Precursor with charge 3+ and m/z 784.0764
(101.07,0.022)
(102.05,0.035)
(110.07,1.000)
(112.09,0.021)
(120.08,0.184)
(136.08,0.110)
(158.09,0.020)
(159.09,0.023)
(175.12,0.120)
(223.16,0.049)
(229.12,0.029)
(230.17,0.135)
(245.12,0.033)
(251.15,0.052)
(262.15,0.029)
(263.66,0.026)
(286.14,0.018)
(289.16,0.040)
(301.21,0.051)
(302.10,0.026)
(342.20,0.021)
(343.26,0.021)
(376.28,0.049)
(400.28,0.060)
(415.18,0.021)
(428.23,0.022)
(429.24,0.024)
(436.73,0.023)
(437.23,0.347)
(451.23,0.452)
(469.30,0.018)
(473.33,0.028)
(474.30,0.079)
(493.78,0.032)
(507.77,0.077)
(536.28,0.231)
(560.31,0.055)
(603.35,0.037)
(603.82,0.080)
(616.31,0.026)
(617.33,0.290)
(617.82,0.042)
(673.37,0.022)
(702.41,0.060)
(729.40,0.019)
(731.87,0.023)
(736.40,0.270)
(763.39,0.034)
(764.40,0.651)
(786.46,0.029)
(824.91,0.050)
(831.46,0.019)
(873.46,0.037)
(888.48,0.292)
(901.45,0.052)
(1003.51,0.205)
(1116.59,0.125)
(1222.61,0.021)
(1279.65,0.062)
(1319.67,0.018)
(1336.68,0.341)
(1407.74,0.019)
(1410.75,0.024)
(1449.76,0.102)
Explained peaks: imm E = 102.05, imm H = 110.07, imm R-NH3 = 112.09, imm F = 120.08, imm Y = 136.08, y1-NH3 = 158.09, y1 = 175.12, int. HL-CO = 223.16, int. LD = 229.12, cleaved tag = 230.17, y2-NH3 = 245.12, int. HL = 251.15, y2 = 262.15, int. LDG = 286.14, b1 = 301.21, int. DGE = 302.10, int. VEL = 342.20, b2 = 400.28, int. LDGE = 415.18, b6^2 = 451.23, y4 = 474.30, b7^2 = 507.77, b8^2 = 536.28, b3 = 560.31, y5 = 603.35, b4 = 617.33, b9^2 = 617.82, y6 = 702.41, b11^2 = 731.87, a5 = 736.40, b5 = 764.40, b13^2 = 824.91, y7 = 831.46, a6 = 873.46, y8 = 888.48, b6 = 901.45, y9 = 1003.51, y10 = 1116.59, y11 = 1279.65, y12 = 1336.68, y13 = 1449.76
ID: [TMT6plex]-AVC[Carbamidomethyl]GFHLGYLDGEVELVSR
ID confidence: high
Theoretical neutral mass: 2349.1990 Da
Precursor error: +3.6 ppm
Matched intensity: 85%
Backbone bonds with an ion: 17 of 18
Protein: Synaptic vesicle membrane protein VAT-1 homolog (Vat1, Q3MIE4)
Position in protein: 333-351
Organism: Rattus norvegicus

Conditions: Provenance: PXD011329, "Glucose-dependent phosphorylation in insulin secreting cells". Sample from Rattus norvegicus. Experimental condition: strain: INS-1E; material: cell lysate; medium: Krebs-Ringer bicarbonate HEPES buffer; extract: TiO2 phosphopeptide-enriched; multiplexed conditions: high glucose 16.7 mM and low glucose 2.5 mM at 5, 30 and 60 min. The peptides come from proteins digested with trypsin. The instrument was LTQ Orbitrap Elite.